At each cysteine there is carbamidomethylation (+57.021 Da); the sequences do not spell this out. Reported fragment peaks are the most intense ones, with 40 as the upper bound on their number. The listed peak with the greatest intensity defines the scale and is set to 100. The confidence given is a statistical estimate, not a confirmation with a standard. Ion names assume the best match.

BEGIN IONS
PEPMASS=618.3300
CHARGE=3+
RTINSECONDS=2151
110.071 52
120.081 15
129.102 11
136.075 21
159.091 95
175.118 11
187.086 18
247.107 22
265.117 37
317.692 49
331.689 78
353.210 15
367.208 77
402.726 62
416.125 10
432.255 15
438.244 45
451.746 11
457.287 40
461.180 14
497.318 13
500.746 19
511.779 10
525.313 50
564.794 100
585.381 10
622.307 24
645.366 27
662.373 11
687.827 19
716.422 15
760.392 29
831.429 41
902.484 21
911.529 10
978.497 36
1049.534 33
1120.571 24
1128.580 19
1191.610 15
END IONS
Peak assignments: 175.12 -> y1, 432.26 -> y4, 645.37 -> y6, 760.39 -> y7, 831.43 -> y8, 978.50 -> y9, 1049.53 -> y10, 1120.57 -> y11, 1191.61 -> y12, 525.31 -> b5, 662.37 -> b6, 331.69 -> b6^2, 367.21 -> b7^2, 402.73 -> b8^2, 438.24 -> b9^2, 511.78 -> b10^2, 497.32 -> a5, 110.07 -> imm. H, 120.08 -> imm. F
Call: GRTPLHAAAFADNVSGLR
Confidence: confident, 99%
Formula: C80H129N27O24 | Monoisotopic mass: 1851.9704 Da | Bond coverage: 10 of 17 | Taxon: Homo sapiens | Precursor neutral mass: 1851.968 Da | Order not shown by the fragments: G1-L5, N13-V14, S15-L17

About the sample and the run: This one is from Homo sapiens. Protein digestion was performed with trypsin. How were the ions fragmented? By HCD.